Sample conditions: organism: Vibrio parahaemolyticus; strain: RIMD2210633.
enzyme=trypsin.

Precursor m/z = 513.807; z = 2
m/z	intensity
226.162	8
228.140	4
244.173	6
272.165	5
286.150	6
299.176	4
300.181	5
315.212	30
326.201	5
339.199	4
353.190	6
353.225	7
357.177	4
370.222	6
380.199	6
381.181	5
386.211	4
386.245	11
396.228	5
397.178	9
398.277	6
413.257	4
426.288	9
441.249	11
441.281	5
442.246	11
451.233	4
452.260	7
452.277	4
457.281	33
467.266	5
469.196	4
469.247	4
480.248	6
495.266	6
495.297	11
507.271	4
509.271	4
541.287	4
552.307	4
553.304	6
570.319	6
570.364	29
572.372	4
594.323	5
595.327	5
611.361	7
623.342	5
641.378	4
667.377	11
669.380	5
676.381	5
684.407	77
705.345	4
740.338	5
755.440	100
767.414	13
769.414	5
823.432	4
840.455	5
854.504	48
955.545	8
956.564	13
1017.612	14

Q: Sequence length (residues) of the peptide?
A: Residues: 11.

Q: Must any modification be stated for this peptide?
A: None to report.

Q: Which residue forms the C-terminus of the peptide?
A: That is lysine (K).

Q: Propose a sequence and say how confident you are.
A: ATVANLAAAPK (99%)

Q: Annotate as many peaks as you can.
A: b3 at 272.165 | y4 at 386.245 | y5 at 457.281 | b6-H2O at 552.307 | b6-NH3 at 553.304 | b6 at 570.319 | y6 at 570.364 | b7-H2O at 623.342 | y7-NH3 at 667.377 | y7 at 684.407 | y8 at 755.440 | y9 at 854.504 | y10 at 955.545

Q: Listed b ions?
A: b3 and b6.

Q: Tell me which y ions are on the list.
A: y4, y5, y6, y7, y8, y9 and y10.

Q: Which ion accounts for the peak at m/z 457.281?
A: You are looking at y5 at m/z 457.281, which corresponds to the last 5 residues (AAAPK), charge 1+.